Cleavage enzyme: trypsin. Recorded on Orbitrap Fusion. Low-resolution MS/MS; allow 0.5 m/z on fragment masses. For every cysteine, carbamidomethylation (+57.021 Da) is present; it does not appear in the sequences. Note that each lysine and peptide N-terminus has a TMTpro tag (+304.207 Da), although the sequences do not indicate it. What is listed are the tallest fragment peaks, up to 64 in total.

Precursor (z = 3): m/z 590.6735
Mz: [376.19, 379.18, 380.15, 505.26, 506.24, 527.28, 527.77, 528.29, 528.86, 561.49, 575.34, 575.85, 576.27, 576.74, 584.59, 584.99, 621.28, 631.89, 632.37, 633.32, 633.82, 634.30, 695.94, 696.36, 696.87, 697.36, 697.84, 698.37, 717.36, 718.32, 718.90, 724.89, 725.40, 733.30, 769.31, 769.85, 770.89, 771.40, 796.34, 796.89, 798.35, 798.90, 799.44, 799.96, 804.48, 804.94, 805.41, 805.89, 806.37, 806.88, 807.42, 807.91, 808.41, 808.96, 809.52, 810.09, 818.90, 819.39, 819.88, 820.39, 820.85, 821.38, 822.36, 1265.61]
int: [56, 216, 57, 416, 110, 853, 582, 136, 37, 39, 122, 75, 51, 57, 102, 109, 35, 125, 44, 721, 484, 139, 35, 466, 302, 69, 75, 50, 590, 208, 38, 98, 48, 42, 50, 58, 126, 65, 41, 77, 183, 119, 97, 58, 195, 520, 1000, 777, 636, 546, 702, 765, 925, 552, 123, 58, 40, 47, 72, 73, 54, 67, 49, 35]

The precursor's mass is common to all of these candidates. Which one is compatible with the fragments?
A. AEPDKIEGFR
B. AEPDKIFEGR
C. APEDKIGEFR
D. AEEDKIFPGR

Candidate A.

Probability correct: 99%
Fragment assignments: 379.18 is y3; 621.28 is y5; 527.28 is y6^2; 1265.61 is y8; 633.32 is y8^2; 376.19 is b1; 505.26 is b2; 717.36 is b4; 575.34 is b5^2; 631.89 is b6^2; 696.36 is b7^2; 724.89 is b8^2; 798.35 is b9^2; 380.15 is y3+i; 506.24 is b2+i; 718.32 is b4+i